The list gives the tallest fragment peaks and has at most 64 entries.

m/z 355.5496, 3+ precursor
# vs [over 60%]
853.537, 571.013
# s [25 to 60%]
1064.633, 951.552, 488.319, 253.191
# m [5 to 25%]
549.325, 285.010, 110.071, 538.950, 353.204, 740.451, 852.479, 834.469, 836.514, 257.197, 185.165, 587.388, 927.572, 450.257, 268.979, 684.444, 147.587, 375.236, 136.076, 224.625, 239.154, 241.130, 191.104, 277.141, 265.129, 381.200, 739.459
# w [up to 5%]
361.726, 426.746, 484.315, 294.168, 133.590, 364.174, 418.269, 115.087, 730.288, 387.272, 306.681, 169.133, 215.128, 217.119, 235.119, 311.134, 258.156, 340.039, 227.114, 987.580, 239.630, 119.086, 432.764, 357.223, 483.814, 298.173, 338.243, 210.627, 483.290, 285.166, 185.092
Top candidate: HRSPVTRVI (firm, 99%)
Mods: none; Calculated mass: 1063.6251 Da; Explained intensity: 29%
Peak annotations:
- parent, 1064.633
- y4, 488.319
- H immonium, 110.071
- a3, 353.204
- b7, 834.469
- y5, 587.388
- y8, 927.572
- y6, 684.444
- b2++, 147.587
- b3++, 191.104
- b2-NH3, 277.141
- b3, 381.200
- b2, 294.168
- b3-NH3, 364.174
- y3, 387.272
- b4++, 239.630
- internal-VTR, 357.223

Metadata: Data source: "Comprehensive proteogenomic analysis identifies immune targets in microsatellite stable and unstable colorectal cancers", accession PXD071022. The sample was sourced from Homo sapiens. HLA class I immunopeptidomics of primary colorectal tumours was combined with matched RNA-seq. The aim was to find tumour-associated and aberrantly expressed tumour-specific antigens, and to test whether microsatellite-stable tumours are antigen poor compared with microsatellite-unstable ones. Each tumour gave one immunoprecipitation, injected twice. Conditions of this sample: material: primary tumor tissue (colon); clinical group: colorectal adenocarcinoma; extract: HLA class I peptides (W6/32 immunoprecipitation). Enzyme field: none; sample not digested. Tandem mass spectra were obtained on Orbitrap Ascend.